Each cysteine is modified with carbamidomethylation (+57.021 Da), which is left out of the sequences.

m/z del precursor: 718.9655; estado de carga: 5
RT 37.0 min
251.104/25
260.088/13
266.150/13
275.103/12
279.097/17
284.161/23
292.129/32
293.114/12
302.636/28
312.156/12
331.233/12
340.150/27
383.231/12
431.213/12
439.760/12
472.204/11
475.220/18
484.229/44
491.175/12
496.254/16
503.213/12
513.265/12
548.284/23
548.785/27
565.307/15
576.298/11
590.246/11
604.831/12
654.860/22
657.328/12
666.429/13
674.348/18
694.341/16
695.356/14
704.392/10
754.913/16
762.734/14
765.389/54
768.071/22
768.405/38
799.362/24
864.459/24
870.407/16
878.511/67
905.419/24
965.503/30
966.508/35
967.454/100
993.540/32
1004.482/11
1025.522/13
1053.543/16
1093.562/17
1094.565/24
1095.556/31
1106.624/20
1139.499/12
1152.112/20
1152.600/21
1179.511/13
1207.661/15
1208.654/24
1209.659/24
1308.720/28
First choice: SSSGMAKPTDSQLPVVLRPCSDAIQTVAEFKDR (60%)
Measured neutral mass: 3589.791 Da
Ions assigned: 765.39 is y(6); 966.51 is y(8) isotope; 965.50 is y(8); 864.46 is y(7); 548.28 is y(4)-17; 1093.56 is y(9); 694.34 is y(5); 1207.66 is y(21)^2; 565.31 is y(4)

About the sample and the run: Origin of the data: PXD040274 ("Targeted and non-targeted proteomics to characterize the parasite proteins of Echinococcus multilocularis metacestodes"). The origin of the sample is Echinococcus multilocularis. The sample: material: metacestode vesicle tissue; method: nanoLC C18, Q Exactive, data-dependent label-free. Protease: trypsin. Fragmentation = HCD.